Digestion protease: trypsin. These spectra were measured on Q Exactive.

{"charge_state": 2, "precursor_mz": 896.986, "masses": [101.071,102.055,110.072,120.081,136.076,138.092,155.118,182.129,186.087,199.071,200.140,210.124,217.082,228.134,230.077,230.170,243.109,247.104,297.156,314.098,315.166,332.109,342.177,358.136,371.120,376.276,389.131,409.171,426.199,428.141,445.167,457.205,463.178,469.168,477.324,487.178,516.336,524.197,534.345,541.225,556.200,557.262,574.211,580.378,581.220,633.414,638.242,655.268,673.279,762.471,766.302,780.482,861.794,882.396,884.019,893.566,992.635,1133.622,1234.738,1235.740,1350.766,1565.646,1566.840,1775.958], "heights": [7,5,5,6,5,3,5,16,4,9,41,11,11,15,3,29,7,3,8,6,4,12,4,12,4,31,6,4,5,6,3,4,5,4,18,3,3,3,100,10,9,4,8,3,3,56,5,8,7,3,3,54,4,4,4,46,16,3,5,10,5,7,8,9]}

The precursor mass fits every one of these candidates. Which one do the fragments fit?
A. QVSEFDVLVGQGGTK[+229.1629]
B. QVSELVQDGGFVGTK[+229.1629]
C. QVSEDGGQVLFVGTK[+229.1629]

C. A count of matched b and y ions gives 5 for A, 7 for B and 11 for C.

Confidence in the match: 99%
Fragment annotation: 376.28 [y1] | 477.32 [y2] | 534.35 [y3] | 633.41 [y4] | 780.48 [y5] | 893.57 [y6] | 992.64 [y7] | 1234.74 [y10] | 228.13 [b2] | 315.17 [b3] | 673.28 [b7] | 516.34 [y3-H2O] | 762.47 [y5-H2O] | 210.12 [b2-H2O] | 297.16 [b3-H2O] | 426.20 [b4-H2O] | 541.23 [b5-H2O] | 655.27 [b7-H2O] | 882.40 [b9-H2O] | 101.07 [a1] | 200.14 [a2] | 186.09 [GQ internal] | 199.07 [SE-H2O internal] | 217.08 [SE internal] | 230.08 [DGG internal] | 243.11 [GGQ internal] | 314.10 [SED-H2O internal] | 332.11 [SED internal] | 342.18 [GGQV internal] | 358.14 [DGGQ internal] | 389.13 [SEDG internal] | 102.06 [E immonium] | 120.08 [F immonium] | 230.17 [whole tag]